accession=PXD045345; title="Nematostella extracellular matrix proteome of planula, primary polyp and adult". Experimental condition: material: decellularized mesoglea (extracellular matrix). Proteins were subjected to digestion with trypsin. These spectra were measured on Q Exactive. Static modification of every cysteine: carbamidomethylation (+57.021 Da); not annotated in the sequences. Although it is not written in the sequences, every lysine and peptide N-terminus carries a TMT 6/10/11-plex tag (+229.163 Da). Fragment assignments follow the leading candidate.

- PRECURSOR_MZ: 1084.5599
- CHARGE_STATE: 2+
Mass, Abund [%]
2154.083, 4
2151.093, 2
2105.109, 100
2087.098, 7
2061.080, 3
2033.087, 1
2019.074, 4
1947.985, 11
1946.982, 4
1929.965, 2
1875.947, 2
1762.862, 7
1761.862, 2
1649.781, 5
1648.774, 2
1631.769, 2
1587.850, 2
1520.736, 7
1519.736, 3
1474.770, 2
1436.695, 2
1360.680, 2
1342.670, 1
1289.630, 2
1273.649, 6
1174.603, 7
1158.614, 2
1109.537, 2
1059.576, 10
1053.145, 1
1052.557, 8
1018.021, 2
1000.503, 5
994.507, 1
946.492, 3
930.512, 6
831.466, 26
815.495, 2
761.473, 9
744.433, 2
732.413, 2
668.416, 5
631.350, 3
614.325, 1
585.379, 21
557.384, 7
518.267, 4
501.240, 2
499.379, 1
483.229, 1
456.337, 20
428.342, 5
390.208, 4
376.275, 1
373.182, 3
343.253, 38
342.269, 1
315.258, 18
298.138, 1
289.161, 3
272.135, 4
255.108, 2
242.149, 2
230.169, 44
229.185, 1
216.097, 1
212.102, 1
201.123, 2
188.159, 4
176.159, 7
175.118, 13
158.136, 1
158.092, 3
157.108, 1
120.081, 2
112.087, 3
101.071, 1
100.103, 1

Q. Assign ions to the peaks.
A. {"y1": 175.12, "y2": 289.16, "y3": 390.21, "y4": 518.27, "y5": 631.35, "y6": 744.43, "y7": 831.47, "y8": 946.49, "y9": 1059.58, "y10": 1174.60, "y11": 1289.63, "y12": 1436.70, "b1": 343.25, "b2": 456.34, "b3": 585.38, "b4": 732.41, "b6": 994.51, "b7": 1109.54, "y1-H2O": 157.11, "y1-NH3": 158.09, "y2-NH3": 272.14, "y3-NH3": 373.18, "y4-NH3": 501.24, "y5-NH3": 614.33, "y13-CH4SO": 1519.74, "y14-CH4SO": 1648.77, "b4-CH4SO": 668.42, "b6-CH4SO": 930.51, "b8-CH4SO": 1158.61, "b9-CH4SO": 1273.65, "b10-CH4SO": 1360.68, "b13-NH3": 1761.86, "a1": 315.26, "a2": 428.34, "a3": 557.38, "p-CH4SO²⁺": 1052.56, "SL internal": 201.12, "TN internal": 216.10, "LQ internal": 242.15, "imm. Q": 101.07, "imm. R-NH3": 112.09, "imm. F": 120.08, "intact tag": 230.17}

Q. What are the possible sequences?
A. LLEM[+15.9949]FDDLDSLLQTNR (confidence 99%)

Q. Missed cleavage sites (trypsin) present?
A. No, none.

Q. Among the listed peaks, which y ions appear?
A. y1, y2, y3, y4, y5, y6, y7, y8, y9, y10, y11 and y12.

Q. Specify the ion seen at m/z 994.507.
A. The peak at m/z 994.507 is assigned to b6, which represents the first 6 residues (LLEMFD), charge 1+.

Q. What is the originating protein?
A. Alpha-N-acetylglucosaminidase (NEMVEDRAFT_v1g89359, A7RQ06), residues 536 to 551.